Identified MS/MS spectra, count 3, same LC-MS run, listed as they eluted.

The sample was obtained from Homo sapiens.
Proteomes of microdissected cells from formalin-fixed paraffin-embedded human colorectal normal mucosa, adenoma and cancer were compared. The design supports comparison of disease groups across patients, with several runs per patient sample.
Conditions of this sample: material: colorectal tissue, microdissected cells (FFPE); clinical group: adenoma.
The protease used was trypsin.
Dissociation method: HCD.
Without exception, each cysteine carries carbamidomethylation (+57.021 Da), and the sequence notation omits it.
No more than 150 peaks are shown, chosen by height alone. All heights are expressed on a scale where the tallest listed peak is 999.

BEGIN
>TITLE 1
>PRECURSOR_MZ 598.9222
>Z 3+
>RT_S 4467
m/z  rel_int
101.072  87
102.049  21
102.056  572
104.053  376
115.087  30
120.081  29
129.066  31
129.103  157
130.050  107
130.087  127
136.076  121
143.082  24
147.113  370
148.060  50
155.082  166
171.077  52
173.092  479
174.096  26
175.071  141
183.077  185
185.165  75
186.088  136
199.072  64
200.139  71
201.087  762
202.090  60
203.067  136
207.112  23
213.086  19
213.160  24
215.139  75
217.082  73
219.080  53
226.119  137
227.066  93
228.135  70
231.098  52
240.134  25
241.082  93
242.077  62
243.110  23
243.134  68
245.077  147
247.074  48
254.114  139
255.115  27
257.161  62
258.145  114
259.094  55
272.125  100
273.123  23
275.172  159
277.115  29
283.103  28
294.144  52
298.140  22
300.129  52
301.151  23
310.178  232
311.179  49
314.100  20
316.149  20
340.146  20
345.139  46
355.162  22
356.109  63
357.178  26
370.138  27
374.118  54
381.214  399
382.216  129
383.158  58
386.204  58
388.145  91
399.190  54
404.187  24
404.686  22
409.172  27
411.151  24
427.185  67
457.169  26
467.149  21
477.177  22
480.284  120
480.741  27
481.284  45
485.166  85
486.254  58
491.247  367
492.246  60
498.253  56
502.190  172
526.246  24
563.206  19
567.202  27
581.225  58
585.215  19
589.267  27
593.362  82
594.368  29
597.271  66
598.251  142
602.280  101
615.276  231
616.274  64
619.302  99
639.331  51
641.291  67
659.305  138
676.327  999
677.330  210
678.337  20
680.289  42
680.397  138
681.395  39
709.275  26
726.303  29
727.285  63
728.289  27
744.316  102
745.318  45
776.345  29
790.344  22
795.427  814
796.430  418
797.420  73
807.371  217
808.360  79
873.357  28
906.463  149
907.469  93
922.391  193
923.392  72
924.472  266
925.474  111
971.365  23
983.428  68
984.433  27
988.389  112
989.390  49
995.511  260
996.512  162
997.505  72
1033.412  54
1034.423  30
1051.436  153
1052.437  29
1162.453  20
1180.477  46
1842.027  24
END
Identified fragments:
* 147.11 = y1 +K
* 275.17 = y2 +Q
* 491.25 = y4 +SE
* 619.30 = y5 +Q
* 676.33 = y6 +G
* 807.37 = y7 +M
* 404.19 = y7++
* 922.39 = y8 +D
* 1051.44 = y9 +E
* 1180.48 = y10 +E
* 203.07 = b2 +N(+0.98)S
* 388.15 = b4 +GQ
* 502.19 = b5 +N
* 615.28 = b6 +L
* 744.32 = b7 +E
* 873.36 = b8 +E
* 988.39 = b9 +D
* 129.10 = y1-H2O
* 130.09 = y1-NH3
* 257.16 = y2-H2O
* 258.15 = y2-NH3
* 386.20 = y3-H2O
* 602.28 = y5-NH3
* 301.15 = y5-H2O++
* 659.31 = y6-NH3
* 790.34 = y7-NH3
* 1162.45 = y10-H2O
* 242.08 = b3-H2O
* 370.14 = b4-H2O
* 485.17 = b5-NH3
* 597.27 = b6-H2O
* 726.30 = b7-H2O
* 727.29 = b7-NH3
* 971.37 = b9-NH3
* 175.07 = a2
* 300.13 = GQN internal
* 345.14 = QSE internal
* 356.11 = EED-H2O internal
* 357.18 = NLE internal
* 374.12 = EED internal
* 101.07 = Q immonium
* 102.06 = E immonium
* 104.05 = M immonium
* 404.69 = y7++ 13C
* 492.25 = y4 13C
* 616.27 = b6 13C
* 677.33 = y6 13C
* 678.34 = y6 13C2
* 728.29 = b7-NH3 13C
* 745.32 = b7 13C
* 923.39 = y8 13C
* 989.39 = b9 13C
* 1052.44 = y9 13C
Matches:
1. N(+0.98)SGQNLEEDMGQSEQK | very high, 98%
Matched intensity: 43%
Protein's organism: Homo sapiens
Observed mass: 1793.745 Da

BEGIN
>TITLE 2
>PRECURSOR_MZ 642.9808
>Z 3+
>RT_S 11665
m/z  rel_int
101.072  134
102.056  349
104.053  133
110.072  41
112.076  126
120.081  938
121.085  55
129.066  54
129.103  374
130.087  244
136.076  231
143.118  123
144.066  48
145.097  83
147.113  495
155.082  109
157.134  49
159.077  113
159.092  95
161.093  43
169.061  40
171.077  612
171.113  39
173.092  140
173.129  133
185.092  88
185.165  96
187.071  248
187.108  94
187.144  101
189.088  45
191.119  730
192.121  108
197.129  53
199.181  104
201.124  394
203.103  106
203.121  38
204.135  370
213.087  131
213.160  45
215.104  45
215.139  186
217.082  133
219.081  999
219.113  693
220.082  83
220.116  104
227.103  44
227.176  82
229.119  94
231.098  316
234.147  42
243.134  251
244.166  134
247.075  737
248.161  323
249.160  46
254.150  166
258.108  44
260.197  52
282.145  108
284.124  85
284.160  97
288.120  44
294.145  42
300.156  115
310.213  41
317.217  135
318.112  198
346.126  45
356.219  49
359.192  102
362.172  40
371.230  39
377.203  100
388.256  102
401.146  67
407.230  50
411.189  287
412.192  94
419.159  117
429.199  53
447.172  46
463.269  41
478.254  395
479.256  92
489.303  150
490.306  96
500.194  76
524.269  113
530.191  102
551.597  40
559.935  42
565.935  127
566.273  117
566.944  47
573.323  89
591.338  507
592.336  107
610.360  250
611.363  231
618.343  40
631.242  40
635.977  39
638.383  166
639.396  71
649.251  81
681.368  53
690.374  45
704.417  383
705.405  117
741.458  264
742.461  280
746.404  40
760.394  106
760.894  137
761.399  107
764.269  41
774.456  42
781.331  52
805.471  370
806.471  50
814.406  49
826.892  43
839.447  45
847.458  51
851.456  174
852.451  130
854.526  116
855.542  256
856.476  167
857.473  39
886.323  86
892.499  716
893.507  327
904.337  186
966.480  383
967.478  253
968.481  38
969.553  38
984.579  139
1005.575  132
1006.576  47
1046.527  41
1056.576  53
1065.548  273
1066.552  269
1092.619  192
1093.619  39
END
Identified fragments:
* 147.11 = y1 +K
* 248.16 = y2 +T
* 377.20 = y3 +E
* 478.25 = y4 +T
* 591.34 = y5 +L
* 704.42 = y6 +L
* 805.47 = y7 +T
* 892.50 = y8 +S
* 1005.58 = y9 +L
* 1092.62 = y10 +S
* 690.37 = y13++ +TDA
* 247.08 = b2 +DM
* 318.11 = b3 +A
* 419.16 = b4 +T
* 649.25 = b6 +ET
* 764.27 = b7 +D
* 129.10 = y1-H2O
* 130.09 = y1-NH3
* 359.19 = y3-H2O
* 573.32 = y5-H2O
* 681.37 = y13-H2O++
* 401.15 = b4-H2O
* 530.19 = b5-H2O
* 631.24 = b6-H2O
* 904.34 = b9-H2O
* 219.08 = a2
* 288.12 = TDA internal
* 346.13 = ETD internal
* 447.17 = TETD internal
* 102.06 = E immonium
* 104.05 = M immonium
* 220.08 = a2 13C
* 479.26 = y4 13C
* 592.34 = y5 13C
* 806.47 = y7 13C
* 893.51 = y8 13C
* 1006.58 = y9 13C
* 1093.62 = y10 13C
Matches:
1. DMATETDASLSTLLTETK | very high, 99%
Matched intensity: 36%
Protein's organism: Homo sapiens
Observed mass: 1925.921 Da

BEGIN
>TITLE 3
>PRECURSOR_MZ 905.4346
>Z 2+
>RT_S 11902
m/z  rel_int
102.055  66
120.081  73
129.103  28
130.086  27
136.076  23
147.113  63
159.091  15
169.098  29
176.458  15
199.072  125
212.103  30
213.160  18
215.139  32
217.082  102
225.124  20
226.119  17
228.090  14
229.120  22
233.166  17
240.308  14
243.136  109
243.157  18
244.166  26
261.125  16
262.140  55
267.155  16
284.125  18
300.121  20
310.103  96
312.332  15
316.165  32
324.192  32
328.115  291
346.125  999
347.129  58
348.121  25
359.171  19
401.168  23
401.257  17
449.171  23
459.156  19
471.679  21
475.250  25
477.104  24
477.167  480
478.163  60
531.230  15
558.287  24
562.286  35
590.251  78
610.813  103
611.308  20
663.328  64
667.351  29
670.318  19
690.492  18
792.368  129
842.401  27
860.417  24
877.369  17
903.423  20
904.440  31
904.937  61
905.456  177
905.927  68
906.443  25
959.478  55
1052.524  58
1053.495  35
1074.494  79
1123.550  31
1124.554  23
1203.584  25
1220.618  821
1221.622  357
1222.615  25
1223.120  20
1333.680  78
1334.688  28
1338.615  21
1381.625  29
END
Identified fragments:
* 147.11 = y1 +K
* 262.14 = y2 +D
* 475.25 = y4 +NV
* 562.29 = y5 +S
* 663.33 = y6 +T
* 792.37 = y7 +E
* 1052.52 = y9 +FI
* 1123.55 = y10 +A
* 1220.62 = y11 +P
* 610.81 = y11++
* 1333.68 = y12 +L
* 667.35 = y12++
* 217.08 = b2 +(+42.01)-SS
* 346.13 = b3 +E
* 477.17 = b4 +M
* 590.25 = b5 +L
* 129.10 = y1-H2O
* 130.09 = y1-NH3
* 1203.58 = y11-NH3
* 199.07 = b2-H2O
* 328.12 = b3-H2O
* 459.16 = b4-H2O
* 102.06 = a1
* 449.17 = a4
* 169.10 = PA internal
* 215.14 = IE-CO internal
* 225.12 = IE-H2O internal
* 243.14 = IE internal
* 316.17 = PAF internal
* 348.12 = SEM internal
* 120.08 = F immonium
* 347.13 = b3 13C
* 1124.55 = y10 13C
* 1221.62 = y11 13C
* 1222.62 = y11 13C2
* 1334.69 = y12 13C
Matches:
1. (+42.01)-SSEMLPAFIETSNVDK | very high, 99%
Matched intensity: 77%
Protein's organism: Homo sapiens
Observed mass: 1808.855 Da